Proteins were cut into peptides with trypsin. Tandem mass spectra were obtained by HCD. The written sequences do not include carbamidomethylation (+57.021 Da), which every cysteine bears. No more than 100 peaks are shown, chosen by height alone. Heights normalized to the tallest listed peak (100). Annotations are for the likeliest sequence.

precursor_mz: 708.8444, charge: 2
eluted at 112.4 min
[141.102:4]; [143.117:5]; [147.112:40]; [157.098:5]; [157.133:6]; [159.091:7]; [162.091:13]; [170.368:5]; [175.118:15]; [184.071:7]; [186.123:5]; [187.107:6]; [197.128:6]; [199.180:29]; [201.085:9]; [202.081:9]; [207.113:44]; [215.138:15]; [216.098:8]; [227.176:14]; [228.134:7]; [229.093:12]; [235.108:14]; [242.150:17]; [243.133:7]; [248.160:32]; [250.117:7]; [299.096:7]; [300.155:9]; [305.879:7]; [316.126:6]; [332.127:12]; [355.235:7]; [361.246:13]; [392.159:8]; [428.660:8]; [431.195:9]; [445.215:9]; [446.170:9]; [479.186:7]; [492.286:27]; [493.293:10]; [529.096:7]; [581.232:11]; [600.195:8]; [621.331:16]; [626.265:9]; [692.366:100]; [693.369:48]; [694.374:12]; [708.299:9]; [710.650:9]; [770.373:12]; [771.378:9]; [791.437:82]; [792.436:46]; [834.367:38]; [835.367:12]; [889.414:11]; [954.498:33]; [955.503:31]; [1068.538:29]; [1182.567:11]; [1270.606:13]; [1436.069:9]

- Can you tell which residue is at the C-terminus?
  Lysine (K).

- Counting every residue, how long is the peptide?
  Residues: 12.

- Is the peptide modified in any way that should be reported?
  No modifications to list.

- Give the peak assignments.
  147.11 -> y1; 248.16 -> y2; 361.25 -> y3; 492.29 -> y4; 621.33 -> y5; 692.37 -> y6; 791.44 -> y7; 954.50 -> y8; 1068.54 -> y9; 1182.57 -> y10; 235.11 -> b2; 626.27 -> b5; 332.13 -> b3-NH3; 446.17 -> b4-NH3; 207.11 -> a2; 184.07 -> internal-SN-H2O; 197.13 -> internal-LT-H2O; 202.08 -> internal-SN; 215.14 -> internal-LT; 229.09 -> internal-NN; 300.16 -> internal-VAE; 316.13 -> internal-SNN; 392.16 -> internal-NNY; 431.20 -> internal-VAEM; 445.22 -> internal-AEML; 479.19 -> internal-SNNY; 493.29 -> y4 M+1; 693.37 -> y6 M+1; 694.37 -> y6 M+2; 792.44 -> y7 M+1; 955.50 -> y8 M+1

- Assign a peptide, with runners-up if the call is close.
  FSNNYVAEMLTK - 0.99

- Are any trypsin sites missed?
  There are none.

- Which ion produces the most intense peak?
  m/z: 692.366 | Ion: y6 | Description: the last 6 residues (AEMLTK), charge 1+

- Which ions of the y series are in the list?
  y1, y2, y3, y4, y5, y6, y7, y8, y9 and y10.

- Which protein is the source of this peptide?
  D-alanyl-D-alanine carboxypeptidase (AZI86_03220, A0A150WNL3, Bdellovibrio bacteriovorus), residues 320 to 331 (other genes whose proteins hold it: 3).